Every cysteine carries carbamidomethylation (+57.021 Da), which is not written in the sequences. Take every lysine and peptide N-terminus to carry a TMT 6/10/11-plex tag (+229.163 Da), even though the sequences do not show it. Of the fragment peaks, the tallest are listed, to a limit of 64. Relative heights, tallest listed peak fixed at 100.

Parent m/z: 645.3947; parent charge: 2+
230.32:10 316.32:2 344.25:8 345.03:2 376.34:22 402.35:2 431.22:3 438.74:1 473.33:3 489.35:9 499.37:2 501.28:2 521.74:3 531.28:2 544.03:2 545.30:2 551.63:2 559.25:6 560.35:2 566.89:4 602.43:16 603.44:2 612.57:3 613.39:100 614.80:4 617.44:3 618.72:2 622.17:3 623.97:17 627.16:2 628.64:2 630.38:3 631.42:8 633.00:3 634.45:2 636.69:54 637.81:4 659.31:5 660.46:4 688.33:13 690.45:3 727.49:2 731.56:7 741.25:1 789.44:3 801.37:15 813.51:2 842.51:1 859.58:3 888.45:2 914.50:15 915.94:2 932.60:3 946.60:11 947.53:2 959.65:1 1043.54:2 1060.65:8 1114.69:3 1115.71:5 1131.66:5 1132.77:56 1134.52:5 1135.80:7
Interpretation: TAAADAALK
ID confidence: 99%
Modified residues: only the fixed ones; Error: -0.6 ppm; Backbone bonds with an ion: 6 of 8; Source protein: Protein ARV (PAPYR_5407, A0ABQ8UI20); Protein positions: 467-475; Organism: Paratrimastix pyriformis; Measured neutral mass: 1288.775 Da; Order not shown by the fragments: T1-A2, A4-D5
Ion assignments:
m/z 376.34: y1
m/z 473.33: b3
m/z 489.35: y2
m/z 560.35: y3
m/z 613.39: y4-18
m/z 631.42: y4
m/z 636.69: precursor-18^2+
m/z 659.31: b5
m/z 801.37: b7
m/z 888.45: y7
m/z 914.50: b8

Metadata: Sample source (organism): Paratrimastix pyriformis. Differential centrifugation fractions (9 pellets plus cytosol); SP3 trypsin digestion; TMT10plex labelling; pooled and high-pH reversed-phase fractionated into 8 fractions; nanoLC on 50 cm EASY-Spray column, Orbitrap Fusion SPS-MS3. Conditions of this sample: material: cells; tmt channels: differential centrifugation subcellular fractions (LOPIT). Digestion protease: trypsin. Fragmentation was carried out by CID, with Orbitrap Fusion as the instrument. Fragment masses are of low resolution, good to about 0.5 m/z.